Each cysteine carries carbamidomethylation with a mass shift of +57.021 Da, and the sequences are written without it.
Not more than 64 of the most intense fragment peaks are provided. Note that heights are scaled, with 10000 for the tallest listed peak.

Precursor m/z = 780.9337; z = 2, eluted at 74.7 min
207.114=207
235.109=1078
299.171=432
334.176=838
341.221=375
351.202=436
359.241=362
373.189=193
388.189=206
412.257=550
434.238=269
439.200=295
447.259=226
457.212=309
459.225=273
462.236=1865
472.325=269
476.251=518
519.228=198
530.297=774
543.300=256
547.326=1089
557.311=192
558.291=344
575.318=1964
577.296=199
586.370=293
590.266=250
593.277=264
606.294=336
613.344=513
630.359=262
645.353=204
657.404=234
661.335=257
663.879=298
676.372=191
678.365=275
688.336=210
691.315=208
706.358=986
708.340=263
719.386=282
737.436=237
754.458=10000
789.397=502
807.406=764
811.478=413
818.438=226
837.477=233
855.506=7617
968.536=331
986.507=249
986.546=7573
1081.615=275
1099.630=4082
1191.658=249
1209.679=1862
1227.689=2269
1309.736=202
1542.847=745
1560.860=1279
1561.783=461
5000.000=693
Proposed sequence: YAVQLMTPANILAR
Confidence in the match: 99%
Formula: C70H117N19O19S; Error: +2.2 ppm; Intensity explained: 83%; Bonds covered: 10 of 13; Neutral mass: 1559.853 Da
Fragment annotation:
| m/z | ion |
|---|---|
| 207.114 | a2 |
| 235.109 | b2 |
| 299.171 | AVQ internal |
| 334.176 | b3 |
| 341.221 | VQL internal |
| 359.241 | y3 |
| 373.189 | QLM internal |
| 412.257 | AVQL internal |
| 434.238 | a4 |
| 462.236 | b4 |
| 472.325 | y4 |
| 547.326 | a5 |
| 557.311 | b5-H2O |
| 558.291 | b5-NH3 |
| 575.318 | b5 |
| 586.370 | y5 |
| 657.404 | y6 |
| 663.879 | y12(2+) |
| 678.365 | a6 |
| 706.358 | b6 |
| 737.436 | y7-NH3 |
| 754.458 | y7 |
| 789.397 | b7-H2O |
| 807.406 | b7 |
| 855.506 | y8 |
| 968.536 | y9-H2O |
| 986.546 | y9 |
| 1081.615 | y10-H2O |
| 1099.630 | y10 |
| 1209.679 | y11-H2O |
| 1227.689 | y11 |
| 1309.736 | y12-NH3 |
| 1560.860 | parent |

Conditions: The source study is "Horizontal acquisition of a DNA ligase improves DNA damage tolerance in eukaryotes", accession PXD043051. Organism: Adineta vaga. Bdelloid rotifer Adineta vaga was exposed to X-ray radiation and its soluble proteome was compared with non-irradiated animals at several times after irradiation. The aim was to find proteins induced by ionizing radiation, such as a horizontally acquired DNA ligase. Sample conditions: material: whole animal soluble protein extract. The digestion used trypsin. The data come from timsTOF Pro.